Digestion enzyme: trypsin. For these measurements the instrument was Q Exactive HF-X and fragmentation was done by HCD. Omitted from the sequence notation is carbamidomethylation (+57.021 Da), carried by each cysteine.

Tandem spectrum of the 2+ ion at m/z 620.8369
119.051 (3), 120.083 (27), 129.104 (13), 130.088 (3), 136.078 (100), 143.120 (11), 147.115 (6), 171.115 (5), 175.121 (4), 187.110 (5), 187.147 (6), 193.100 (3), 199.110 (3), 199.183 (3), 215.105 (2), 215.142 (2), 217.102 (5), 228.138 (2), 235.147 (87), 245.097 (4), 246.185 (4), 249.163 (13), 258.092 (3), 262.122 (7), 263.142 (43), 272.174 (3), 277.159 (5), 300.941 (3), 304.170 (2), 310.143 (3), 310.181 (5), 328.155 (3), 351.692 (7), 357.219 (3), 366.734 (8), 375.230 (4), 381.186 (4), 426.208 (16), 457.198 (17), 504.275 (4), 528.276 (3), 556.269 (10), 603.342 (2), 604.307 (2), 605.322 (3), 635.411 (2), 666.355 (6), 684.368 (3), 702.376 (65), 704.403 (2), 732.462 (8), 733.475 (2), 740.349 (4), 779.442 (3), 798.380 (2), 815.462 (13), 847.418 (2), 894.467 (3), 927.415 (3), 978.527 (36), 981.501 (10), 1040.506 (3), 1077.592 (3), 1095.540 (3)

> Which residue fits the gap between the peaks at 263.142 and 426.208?
The spacing of 163.066 matches tyrosine (Y), whose residue mass is 163.063.

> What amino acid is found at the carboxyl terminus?
K, that is, lysine.

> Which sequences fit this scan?
YVYLPTEEVK, 99%

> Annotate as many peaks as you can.
mz,ion
129.104,y1-18
130.088,y1-17
136.078,immonium Y
147.115,y1
171.115,internal-PT-28
199.110,internal-PT
235.147,a2
246.185,y2
249.163,internal-YL-28
263.142,b2
277.159,internal-YL
310.143,internal-PTE-18
328.155,internal-PTE
351.692,y6^2
357.219,y3-18
375.230,y3
426.208,b3
457.198,internal-PTEE
504.275,y4
556.269,internal-PTEEV
605.322,y5
684.368,y6-18
702.376,y6
815.462,y7
978.527,y8
1077.592,y9
Apparently also in the isolation window: FNSDINLEYK (2+, m/z 621.81): b2 262.122, y2 310.181, y5 666.355, y6 779.442, y7 894.467, y8 981.501, y9 1095.540